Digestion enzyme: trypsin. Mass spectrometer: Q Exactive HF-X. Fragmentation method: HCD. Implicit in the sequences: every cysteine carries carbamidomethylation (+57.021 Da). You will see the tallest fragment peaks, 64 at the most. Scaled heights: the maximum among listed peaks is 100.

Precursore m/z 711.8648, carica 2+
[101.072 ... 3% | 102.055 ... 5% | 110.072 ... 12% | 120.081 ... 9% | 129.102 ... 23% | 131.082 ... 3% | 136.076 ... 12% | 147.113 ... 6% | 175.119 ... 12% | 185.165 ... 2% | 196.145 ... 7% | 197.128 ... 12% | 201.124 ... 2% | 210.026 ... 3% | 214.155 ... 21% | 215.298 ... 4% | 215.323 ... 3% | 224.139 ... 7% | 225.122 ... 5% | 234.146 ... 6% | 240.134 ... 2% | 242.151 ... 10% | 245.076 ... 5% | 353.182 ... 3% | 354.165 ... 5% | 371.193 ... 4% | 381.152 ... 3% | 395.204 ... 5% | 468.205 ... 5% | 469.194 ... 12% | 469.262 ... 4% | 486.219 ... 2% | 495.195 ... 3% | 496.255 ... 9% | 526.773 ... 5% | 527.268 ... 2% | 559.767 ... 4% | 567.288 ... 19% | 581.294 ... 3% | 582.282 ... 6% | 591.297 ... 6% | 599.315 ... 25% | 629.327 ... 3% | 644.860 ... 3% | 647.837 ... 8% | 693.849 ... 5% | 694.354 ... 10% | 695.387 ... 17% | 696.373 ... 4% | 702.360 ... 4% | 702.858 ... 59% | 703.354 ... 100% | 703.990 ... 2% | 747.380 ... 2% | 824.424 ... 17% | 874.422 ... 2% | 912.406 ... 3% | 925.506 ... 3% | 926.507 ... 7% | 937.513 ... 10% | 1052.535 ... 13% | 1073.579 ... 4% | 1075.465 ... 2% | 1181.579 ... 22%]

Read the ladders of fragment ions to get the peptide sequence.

The 2+ precursor at m/z 711.8648 corresponds to a neutral mass of 1421.715 Da.

y ladder, starting at 19.018 for water plus a proton, read from the C-terminus:
y1 175.119: +156.101 = R
y3 395.204: +220.085 = perhaps G + Y (order unknown)
y4 496.255: +101.051 = T
y5 567.288: +71.033 = A
y6 695.387: +128.099 = K
y7 824.424: +129.037 = E
y8 937.513: +113.089 = L/I
y9 1052.535: +115.022 = D
y10 1181.579: +129.044 = E
Last y ion to MH+: 241.14 = perhaps L/I + Q (order unknown)

For the b series, read from the N-terminus and start from a proton (1.007):
b2 242.151: +241.144 = perhaps L/I + Q (order unknown)
b3 371.193: +129.042 = E
b4 486.219: +115.026 = D

These steps get as far as [241.144]EDLEKAT[220.085]R, leaving the gaps open. L is written for L/I.

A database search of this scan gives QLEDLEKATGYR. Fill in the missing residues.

- QL: calculated 241.143, observed 241.144
- GY: calculated 220.085, observed 220.085
The whole peptide comes to 1421.715 Da, against 1421.715 measured.

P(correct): 99%
Ion assignments: y1 = 175.119, y3 = 395.204, y4 = 496.255, y5 = 567.288, y6 = 695.387, y7 = 824.424, y8 = 937.513, y8^2 = 469.262, y9 = 1052.535, y9^2 = 526.773, y10 = 1181.579, y10^2 = 591.297, y11^2 = 647.837, b2 = 242.151, b3 = 371.193, b4 = 486.219, b2-18 = 224.139, b2-17 = 225.122, b3-18 = 353.182, b3-17 = 354.165, b4-18 = 468.205, b4-17 = 469.194, b5-18 = 581.294, b5-17 = 582.282, a1 = 101.072, a2 = 214.155, parent-18^2 = 702.858, parent-17^2 = 703.354, int. ED = 245.076, Imm-E = 102.055, Imm-Y = 136.076